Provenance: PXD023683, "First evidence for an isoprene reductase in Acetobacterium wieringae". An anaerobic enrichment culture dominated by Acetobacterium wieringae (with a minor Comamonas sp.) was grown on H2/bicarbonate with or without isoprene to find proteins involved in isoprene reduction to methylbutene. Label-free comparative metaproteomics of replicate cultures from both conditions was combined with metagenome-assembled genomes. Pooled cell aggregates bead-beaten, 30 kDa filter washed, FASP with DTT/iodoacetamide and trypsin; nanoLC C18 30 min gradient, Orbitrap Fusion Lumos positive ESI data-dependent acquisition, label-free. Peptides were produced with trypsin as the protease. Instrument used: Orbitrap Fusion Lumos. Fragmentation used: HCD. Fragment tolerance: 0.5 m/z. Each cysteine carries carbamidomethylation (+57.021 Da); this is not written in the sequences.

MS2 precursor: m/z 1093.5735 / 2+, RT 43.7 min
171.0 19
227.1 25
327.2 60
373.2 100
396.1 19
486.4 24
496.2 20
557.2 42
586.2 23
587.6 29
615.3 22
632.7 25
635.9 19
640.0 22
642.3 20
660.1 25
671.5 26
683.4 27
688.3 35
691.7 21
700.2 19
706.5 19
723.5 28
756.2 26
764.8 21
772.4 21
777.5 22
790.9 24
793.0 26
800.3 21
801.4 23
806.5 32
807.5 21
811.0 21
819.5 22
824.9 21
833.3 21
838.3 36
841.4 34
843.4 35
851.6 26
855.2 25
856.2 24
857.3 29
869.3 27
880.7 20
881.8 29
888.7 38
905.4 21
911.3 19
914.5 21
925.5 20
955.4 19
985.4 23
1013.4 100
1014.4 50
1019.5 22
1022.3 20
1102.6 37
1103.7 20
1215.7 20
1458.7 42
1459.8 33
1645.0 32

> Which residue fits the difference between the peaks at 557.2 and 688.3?
A gap of 131.1 fits methionine (M), residue mass 131.0.

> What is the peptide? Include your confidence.
1) VVQSQSVDQIVDSIMALPEK: firm, 99%

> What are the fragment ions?
a2 171.0
b3 327.2
y3 373.2
y4 486.4
y5 557.2
y6 688.3
y7 801.4
b8 843.4
y8 888.7
y10 1102.6
y10 13C 1103.7
y11 1215.7
y13 1458.7
y13 13C 1459.8
y15 1645.0

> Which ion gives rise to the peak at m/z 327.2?
m/z 327.2 = b3; the first 3 residues (VVQ), charge 1+.